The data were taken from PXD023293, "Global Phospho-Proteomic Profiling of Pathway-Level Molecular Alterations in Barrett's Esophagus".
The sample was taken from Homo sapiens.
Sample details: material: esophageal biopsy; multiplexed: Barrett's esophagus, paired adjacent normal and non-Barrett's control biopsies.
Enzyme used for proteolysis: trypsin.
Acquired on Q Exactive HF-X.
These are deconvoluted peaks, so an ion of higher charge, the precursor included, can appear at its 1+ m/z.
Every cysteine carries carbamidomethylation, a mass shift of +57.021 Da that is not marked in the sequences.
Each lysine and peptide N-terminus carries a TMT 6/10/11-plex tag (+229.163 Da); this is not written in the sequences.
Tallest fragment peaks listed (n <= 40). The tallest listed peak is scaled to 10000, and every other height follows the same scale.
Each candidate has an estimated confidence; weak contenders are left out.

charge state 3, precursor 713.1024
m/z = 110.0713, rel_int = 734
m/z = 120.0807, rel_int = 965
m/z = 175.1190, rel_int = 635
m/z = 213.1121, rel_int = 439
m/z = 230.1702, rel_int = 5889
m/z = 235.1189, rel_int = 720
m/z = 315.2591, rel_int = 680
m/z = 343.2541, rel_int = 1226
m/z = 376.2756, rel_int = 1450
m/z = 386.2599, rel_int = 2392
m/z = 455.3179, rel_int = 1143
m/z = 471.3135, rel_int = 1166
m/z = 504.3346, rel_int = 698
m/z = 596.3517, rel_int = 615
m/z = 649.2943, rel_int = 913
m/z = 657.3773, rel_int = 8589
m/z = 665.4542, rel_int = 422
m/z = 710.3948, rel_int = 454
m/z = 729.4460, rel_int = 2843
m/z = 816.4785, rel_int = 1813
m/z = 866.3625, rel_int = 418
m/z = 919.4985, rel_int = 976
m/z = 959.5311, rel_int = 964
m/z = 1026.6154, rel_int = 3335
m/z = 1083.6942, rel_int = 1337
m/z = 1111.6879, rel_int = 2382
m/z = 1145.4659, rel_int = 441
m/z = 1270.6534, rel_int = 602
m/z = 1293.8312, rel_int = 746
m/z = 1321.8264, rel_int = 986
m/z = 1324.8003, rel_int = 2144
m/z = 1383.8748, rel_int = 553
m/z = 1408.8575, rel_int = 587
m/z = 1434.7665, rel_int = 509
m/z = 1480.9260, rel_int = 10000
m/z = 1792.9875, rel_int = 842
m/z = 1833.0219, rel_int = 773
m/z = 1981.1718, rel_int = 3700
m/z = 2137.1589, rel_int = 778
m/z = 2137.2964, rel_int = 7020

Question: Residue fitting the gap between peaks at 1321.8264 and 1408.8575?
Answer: The interval measures 87.0311 and matches serine (S), residue mass 87.0320.

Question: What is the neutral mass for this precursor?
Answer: Neutral mass = 3 × (m/z − 1.00728) = 2136.285 Da.

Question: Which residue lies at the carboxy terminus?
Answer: K = lysine.

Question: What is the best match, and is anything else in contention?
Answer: LQADPKPISPQQK
Probability correct: 99%
Runners-up: none close

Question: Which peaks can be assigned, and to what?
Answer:
- 376.2756: y1
- 504.3346: y2
- 729.4460: y4
- 816.4785: y5
- 1026.6154: y7
- 1383.8748: y8
- 1480.9260: y9
- 343.2541: b1
- 471.3135: b2
- 657.3773: b4
- 1111.6879: b6
- 1321.8264: b8
- 1408.8575: b9
- 315.2591: a1
- 1083.6942: a6
- 1293.8312: a8
- 2137.2964: precursor
- 455.3179: int. PK
- 665.4542: int. PKPI
- 230.1702: whole tag

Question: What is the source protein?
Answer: Protein cordon-bleu (COBL, O75128), residues 807 to 819.

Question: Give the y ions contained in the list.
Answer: y1, y2, y4, y5, y7, y8 and y9.

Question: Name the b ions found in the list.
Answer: b1, b2, b4, b6, b8 and b9.

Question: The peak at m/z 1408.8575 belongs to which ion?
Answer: The m/z 1408.8575 peak is b9, meaning the first 9 residues (LQADPKPIS), charge 1+.